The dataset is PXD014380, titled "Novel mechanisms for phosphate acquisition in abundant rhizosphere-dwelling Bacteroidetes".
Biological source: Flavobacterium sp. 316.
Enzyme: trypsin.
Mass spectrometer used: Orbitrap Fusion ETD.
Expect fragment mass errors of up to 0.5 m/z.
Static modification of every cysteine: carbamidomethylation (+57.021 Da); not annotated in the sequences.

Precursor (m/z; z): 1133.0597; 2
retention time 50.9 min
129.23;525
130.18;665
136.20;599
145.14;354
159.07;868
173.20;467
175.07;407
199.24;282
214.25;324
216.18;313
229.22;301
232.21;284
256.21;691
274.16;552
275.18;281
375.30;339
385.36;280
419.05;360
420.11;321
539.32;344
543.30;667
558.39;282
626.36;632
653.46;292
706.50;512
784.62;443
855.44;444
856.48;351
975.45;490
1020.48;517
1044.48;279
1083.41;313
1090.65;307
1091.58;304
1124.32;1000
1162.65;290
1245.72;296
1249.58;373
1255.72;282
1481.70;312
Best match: unknown
Neutral mass: 2264.105 Da